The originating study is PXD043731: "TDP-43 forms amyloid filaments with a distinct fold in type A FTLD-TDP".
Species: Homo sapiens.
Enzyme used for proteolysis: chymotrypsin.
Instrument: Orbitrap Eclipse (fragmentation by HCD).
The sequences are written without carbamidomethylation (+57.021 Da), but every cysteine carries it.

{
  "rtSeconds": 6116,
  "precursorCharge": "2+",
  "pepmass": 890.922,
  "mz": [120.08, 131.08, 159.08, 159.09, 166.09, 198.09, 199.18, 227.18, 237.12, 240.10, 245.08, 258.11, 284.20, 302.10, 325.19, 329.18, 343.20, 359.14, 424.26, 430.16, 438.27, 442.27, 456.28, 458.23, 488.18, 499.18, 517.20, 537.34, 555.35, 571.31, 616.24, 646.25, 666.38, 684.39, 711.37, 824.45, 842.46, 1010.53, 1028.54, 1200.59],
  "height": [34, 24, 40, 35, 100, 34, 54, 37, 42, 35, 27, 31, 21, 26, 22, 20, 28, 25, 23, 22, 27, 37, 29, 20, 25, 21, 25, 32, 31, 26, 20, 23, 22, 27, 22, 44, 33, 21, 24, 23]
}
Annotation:
120.08	imm(F)
131.08	int GT-CO
159.08	int GT
159.09	imm(W)
166.09	y(1)
199.18	a(2)
227.18	b(2)
237.12	y(2)
240.10	int EQ-H2O
245.08	int DE
258.11	int EQ
284.20	b(3)
302.10	int GDE
329.18	int GTAV
343.20	int LGTA
359.14	int WGD
438.27	b(5)-H2O
456.28	b(5)
488.18	int WGDE
537.34	b(6)-H2O
555.35	b(6)
666.38	b(7)-H2O
684.39	b(7)
824.45	b(9)-H2O
842.46	b(9)
1010.53	b(10)-H2O
1028.54	b(10)
1200.59	b(12)
Match: LLGTAVESAWGDEQSAF
Confidence in the match: 0.99
Other candidates: nothing close
Formula: C79H117N19O28
Theoretical neutral mass: 1779.8315 Da
Matched intensity: 76%
Bond coverage: 10 of 16
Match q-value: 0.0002
Organism: Homo sapiens
Precursor neutral mass: 1779.829 Da
Residues whose order the peaks leave open: T4-A5, S8-A9, G11-D12, E13-S15